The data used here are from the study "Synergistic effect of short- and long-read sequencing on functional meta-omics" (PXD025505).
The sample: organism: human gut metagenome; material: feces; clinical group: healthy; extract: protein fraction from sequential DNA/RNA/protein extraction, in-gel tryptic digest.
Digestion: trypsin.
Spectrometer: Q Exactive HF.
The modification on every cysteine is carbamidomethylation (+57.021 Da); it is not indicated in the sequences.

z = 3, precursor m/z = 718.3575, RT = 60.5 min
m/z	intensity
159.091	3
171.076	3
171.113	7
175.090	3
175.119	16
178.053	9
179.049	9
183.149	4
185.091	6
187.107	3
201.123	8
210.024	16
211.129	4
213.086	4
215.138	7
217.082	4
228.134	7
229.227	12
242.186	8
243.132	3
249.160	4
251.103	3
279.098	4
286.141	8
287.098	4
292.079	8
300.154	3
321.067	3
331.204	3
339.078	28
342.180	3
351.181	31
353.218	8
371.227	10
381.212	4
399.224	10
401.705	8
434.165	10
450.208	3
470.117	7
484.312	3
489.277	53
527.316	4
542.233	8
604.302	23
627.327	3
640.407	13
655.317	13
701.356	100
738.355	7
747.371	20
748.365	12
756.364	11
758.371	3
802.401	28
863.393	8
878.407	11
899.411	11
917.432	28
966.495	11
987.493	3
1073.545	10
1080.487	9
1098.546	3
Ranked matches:
  LKELGVFGNDYDTPDGTGVR (confidence 0.99)
Modified residues: none
Chemical formula: C94H145N25O33
Precursor mass error: +3.3 ppm
Share of listed intensity explained: 62%
Bonds covered: 12 of 19
Observed mass: 2152.051 Da
Order taken from the database: L1-K2, G5-V6, F7-D10, G16-T17, G18-V19
Peak labels: y7 701.356, y5 489.277, y7 2+ 351.181, y9 917.432, y8 802.401, y6 604.302, y1 175.119, b6 640.407, y9-H2O 899.411, b3 371.227, FGND internal 434.165, b10 1073.545, ELGV internal 399.224, y10 1080.487, b2 242.186, y8 2+ 401.705, b3-H2O 353.218, EL-CO internal 215.138, LG internal 171.113, PD-CO internal 185.091, GND internal 287.098, DY internal 279.098, DT internal 217.082, PD internal 213.086, DY-CO internal 251.103, y3 331.204, ELG internal 300.154, y7-H2O 2+ 342.180, EL internal 243.132, b4 484.312, y9-H2O 2+ 450.208